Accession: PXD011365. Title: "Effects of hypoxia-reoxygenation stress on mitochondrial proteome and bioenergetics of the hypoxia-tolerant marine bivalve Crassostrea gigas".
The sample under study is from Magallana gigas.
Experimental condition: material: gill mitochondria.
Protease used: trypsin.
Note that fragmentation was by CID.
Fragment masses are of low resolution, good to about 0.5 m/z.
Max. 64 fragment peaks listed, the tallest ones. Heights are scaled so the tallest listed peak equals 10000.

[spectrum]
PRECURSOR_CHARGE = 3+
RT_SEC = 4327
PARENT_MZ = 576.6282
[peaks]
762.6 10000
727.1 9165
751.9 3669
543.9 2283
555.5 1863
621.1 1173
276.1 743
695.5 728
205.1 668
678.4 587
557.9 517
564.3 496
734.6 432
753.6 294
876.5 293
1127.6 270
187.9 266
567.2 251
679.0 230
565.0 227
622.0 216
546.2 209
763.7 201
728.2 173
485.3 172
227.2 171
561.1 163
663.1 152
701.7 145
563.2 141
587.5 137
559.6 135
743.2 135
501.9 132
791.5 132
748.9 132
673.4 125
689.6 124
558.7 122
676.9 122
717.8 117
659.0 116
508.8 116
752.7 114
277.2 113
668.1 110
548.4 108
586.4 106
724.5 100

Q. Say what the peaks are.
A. 1127.6 [y9], 564.3 [y9^2+], 621.1 [y10^2+ +L], 727.1 [y12^2+ +PD], 762.6 [y13^2+ +A], 557.9 [y14^3+ +M[+15.9949]], 205.1 [b2 +GM[+15.9949]], 276.1 [b3 +A], 555.5 [y9-H2O^2+], 753.6 [y13-H2O^2+]

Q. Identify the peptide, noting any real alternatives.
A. GM[+15.9949]APDLPEDLYHLIK (0.99)

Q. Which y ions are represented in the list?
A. y9, y10, y12, y13 and y14.

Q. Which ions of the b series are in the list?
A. b2 and b3.